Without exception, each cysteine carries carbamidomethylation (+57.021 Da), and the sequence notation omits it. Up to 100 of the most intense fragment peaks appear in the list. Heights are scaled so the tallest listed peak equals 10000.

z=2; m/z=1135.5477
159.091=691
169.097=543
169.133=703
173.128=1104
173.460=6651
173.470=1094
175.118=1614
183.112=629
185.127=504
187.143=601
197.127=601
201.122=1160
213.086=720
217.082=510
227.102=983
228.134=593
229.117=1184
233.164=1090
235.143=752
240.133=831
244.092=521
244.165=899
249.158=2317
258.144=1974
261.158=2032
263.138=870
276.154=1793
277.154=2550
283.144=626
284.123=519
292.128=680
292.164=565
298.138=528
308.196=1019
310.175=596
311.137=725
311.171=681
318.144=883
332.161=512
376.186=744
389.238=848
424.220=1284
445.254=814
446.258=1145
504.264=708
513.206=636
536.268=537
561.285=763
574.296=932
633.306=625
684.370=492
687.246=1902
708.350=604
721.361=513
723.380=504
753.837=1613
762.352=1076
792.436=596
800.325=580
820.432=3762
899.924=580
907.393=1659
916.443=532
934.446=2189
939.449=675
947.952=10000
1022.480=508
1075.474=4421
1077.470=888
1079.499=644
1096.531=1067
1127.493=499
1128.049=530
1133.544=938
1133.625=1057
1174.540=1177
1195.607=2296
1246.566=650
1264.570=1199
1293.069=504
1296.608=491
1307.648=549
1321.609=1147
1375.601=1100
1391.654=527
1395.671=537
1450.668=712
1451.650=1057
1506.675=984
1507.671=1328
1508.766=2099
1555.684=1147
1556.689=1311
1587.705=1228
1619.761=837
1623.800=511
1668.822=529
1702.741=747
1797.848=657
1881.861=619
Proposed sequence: FLDPPLHEFVPTDEEDIEK
Conf.: confident
Elemental formula: C104H152N22O35
Theoretical neutral mass: 2269.0790 Da
Mass error: +0.8 ppm
Backbone bonds with an ion: 13 of 18
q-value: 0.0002
Neutral mass: 2269.081 Da
Residues the ladder does not order: F1-L2, P5-L6, P11-D13, E18-K19
Peak identities: y2 = 276.154, y3 = 389.238, y4 = 504.264, y5 = 633.306, y6 = 762.352, y9 = 1075.474, y10 = 1174.540, y11 = 1321.609, y12 = 1450.668, y13 = 1587.705, y15 = 1797.848, y16++ = 947.952, b2 = 261.158, b3 = 376.186, b7 = 820.432, b9 = 1096.531, b10 = 1195.607, b16 = 1881.861, y2-H2O = 258.144, y16-NH3++ = 939.449, b14-H2O = 1619.761, a2 = 233.164, a7 = 792.436, int(PPL) = 308.196, int(PPLH) = 445.254, int(PPLHE) = 574.296, int(PTDEED) = 687.246, int(PPLHEF) = 721.361, int(PLHEFV) = 723.380

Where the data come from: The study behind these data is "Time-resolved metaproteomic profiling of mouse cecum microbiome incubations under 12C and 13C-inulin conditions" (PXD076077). The digest was prepared with trypsin. The measurements used Orbitrap Fusion as the mass spectrometer and HCD for fragmentation.